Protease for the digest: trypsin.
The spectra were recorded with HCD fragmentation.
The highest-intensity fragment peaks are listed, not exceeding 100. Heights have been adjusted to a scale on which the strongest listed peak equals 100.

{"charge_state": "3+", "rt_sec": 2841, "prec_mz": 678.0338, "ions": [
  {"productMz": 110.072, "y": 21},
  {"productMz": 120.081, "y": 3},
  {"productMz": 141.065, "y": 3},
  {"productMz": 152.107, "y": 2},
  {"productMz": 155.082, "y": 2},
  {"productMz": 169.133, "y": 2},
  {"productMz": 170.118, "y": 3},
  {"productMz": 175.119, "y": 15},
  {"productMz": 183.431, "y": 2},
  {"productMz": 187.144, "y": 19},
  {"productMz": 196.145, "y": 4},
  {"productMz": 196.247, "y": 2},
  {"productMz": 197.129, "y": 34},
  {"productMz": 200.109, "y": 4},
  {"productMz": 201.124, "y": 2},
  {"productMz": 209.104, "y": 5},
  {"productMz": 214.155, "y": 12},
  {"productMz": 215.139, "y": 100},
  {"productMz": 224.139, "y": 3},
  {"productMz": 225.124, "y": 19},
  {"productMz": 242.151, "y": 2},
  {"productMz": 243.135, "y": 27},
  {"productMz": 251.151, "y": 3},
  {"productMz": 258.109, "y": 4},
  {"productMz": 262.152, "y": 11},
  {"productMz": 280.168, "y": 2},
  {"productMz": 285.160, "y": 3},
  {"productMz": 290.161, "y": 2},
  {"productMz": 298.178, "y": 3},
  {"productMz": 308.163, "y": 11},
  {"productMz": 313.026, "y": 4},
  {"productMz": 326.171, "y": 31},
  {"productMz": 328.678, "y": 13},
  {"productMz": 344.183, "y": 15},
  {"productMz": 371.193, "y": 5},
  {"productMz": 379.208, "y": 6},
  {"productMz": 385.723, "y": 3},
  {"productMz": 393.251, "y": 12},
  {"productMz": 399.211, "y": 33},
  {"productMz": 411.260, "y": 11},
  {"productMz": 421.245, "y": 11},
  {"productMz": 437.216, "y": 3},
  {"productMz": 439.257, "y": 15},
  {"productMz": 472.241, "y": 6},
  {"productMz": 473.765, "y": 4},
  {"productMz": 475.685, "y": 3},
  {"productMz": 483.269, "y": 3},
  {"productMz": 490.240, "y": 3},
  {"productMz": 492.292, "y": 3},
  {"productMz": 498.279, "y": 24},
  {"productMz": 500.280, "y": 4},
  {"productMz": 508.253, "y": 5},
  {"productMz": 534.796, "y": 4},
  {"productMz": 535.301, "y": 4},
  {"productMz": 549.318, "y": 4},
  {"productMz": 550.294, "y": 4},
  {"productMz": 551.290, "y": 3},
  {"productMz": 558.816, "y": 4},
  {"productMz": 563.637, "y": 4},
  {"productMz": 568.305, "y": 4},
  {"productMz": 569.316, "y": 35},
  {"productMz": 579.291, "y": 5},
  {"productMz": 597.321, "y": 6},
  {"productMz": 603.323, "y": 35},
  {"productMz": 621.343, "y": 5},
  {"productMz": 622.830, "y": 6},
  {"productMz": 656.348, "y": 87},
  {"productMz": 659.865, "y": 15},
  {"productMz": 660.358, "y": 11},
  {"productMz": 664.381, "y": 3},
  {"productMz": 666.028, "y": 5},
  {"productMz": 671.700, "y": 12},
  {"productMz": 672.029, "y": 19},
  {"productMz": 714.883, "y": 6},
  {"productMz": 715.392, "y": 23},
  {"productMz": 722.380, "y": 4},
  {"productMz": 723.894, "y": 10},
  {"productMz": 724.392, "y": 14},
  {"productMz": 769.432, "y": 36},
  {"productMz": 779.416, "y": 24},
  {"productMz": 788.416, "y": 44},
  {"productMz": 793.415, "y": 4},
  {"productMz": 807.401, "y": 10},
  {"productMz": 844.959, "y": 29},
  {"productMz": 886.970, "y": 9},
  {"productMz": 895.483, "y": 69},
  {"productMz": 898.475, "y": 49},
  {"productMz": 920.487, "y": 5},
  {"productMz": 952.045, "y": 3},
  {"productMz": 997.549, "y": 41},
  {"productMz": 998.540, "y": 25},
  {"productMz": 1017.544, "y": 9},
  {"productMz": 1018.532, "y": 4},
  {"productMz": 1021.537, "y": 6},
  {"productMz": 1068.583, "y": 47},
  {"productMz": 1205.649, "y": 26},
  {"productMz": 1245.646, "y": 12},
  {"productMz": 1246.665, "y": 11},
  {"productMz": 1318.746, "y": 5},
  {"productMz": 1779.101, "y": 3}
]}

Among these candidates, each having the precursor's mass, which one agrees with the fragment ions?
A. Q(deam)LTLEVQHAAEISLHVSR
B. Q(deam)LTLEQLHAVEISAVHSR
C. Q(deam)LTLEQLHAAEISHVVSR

Best fit: B
Totals of matched b and y ions: 10 for A, 23 for B and 15 for C.

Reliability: very strong
What each peak is: immonium H 110.072; y(1) 175.119; y(3)(2+) 200.109; internal IS 201.124; internal HA 209.104; internal QL-28 214.155; a(2) 215.139; b(2)-18 225.124; internal QL 242.151; b(2) 243.135; internal LH 251.151; internal EQ 258.109; y(2) 262.152; y(5)(2+) 285.160; b(3)-18 326.171; y(6)(2+) 328.678; b(3) 344.183; internal LEQ 371.193; internal QLH 379.208; y(3) 399.211; internal HAVE 437.216; b(4)-18 439.257; internal TLEQ 472.241; y(4) 498.279; internal EQLH 508.253; y(10)(2+) 534.796; y(10)(2+) iso1 535.301; y(5) 569.316; y(16)(3+) 597.321; y(11)(2+) 603.323; y(6) 656.348; y(12)(2+) 659.865; prec-18(3+) 672.029; y(13)(2+) 723.894; y(13)(2+) iso1 724.392; y(7) 769.432; y(14)-18(2+) 779.416; y(14)(2+) 788.416; y(15)(2+) 844.959; y(16)-17(2+) 886.970; y(16)(2+) 895.483; y(8) 898.475; b(17)-18(2+) 920.487; y(9) 997.549; b(9)-18 1017.544; b(9)-17 1018.532; y(10) 1068.583; y(11) 1205.649; b(11)-18 1245.646